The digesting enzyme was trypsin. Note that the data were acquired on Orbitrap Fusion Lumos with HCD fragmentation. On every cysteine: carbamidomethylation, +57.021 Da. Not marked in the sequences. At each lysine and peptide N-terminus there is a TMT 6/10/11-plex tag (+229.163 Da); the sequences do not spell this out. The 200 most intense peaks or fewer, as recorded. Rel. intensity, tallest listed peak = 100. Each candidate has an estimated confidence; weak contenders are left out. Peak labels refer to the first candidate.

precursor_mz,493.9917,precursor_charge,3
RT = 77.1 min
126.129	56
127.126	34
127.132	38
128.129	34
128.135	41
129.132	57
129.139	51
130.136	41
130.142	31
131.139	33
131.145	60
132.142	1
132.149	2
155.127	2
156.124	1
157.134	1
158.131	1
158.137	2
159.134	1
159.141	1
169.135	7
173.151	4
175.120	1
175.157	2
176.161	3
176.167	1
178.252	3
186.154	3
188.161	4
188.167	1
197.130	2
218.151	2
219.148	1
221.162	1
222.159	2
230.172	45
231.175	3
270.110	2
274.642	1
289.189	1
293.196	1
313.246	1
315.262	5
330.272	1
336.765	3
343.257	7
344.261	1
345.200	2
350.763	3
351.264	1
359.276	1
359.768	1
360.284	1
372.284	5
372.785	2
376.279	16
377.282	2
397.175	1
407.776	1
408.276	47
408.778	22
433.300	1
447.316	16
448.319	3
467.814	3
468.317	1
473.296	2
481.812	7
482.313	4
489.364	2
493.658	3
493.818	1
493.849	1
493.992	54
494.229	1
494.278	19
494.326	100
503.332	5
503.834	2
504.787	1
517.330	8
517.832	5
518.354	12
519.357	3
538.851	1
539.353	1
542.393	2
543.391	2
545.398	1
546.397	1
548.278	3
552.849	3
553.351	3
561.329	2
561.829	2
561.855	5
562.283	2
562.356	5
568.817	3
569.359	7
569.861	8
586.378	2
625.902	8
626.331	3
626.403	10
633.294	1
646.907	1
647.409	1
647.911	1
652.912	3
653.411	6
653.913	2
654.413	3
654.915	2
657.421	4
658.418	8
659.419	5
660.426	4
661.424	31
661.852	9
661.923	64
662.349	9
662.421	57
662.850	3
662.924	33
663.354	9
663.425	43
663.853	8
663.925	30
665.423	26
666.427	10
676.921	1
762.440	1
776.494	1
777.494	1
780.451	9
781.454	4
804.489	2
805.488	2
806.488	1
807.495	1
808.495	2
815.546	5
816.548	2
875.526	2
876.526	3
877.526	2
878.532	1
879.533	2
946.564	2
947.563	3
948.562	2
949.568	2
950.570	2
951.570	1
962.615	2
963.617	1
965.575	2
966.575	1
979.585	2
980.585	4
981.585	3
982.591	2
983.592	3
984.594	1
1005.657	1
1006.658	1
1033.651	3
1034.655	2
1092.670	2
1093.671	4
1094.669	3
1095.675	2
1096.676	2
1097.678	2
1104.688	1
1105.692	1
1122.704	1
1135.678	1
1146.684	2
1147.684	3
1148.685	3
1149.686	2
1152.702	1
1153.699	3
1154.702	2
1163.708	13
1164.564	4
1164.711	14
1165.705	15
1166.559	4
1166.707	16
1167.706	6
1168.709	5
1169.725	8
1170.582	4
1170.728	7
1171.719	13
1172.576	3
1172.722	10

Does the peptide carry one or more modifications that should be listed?
No modifications to list.

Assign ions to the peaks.
376.279 = y1 | 447.316 = y2 | 518.354 = y3 | 665.423 = y4 | 780.451 = y5 | 569.359 = y6++ | 343.257 = b1 | 350.763 = b2++ | 815.546 = b3 | 408.276 = b3++ | 962.615 = b4 | 481.812 = b4++ | 1033.651 = b5 | 517.330 = b5++ | 1104.688 = b6 | 552.849 = b6++ | 647.409 = y4-H2O | 762.440 = y5-H2O | 473.296 = b4-NH3++ | 315.262 = a1 | 1005.657 = a5 | 493.992 = parent+++ | 230.172 = cleaved tag | 126.129 = reporter ion | 127.126 = reporter ion | 127.132 = reporter ion | 128.129 = reporter ion | 128.135 = reporter ion | 129.132 = reporter ion | 129.139 = reporter ion | 130.136 = reporter ion | 130.142 = reporter ion | 131.139 = reporter ion | 131.145 = reporter ion | 132.142 = reporter ion 13C | 132.149 = reporter ion 13C | 231.175 = cleaved tag 13C | 344.261 = b1 13C | 351.264 = b2++ 13C | 377.282 = y1 13C | 408.778 = b3++ 13C | 448.319 = y2 13C | 482.313 = b4++ 13C | 517.832 = b5++ 13C | 519.357 = y3 13C | 553.351 = b6++ 13C | 569.861 = y6++ 13C | 666.427 = y4 13C | 781.454 = y5 13C | 816.548 = b3 13C | 963.617 = b4 13C | 1006.658 = a5 13C | 1034.655 = b5 13C | 1105.692 = b6 13C

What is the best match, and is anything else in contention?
{"LKDFAAK": 0.99}

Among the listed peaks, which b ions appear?
b1, b2, b3, b4, b5 and b6.

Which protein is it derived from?
Methyl-accepting chemotaxis sensory transducer (Dhaf_1521, B8FP48), residues 266 to 272.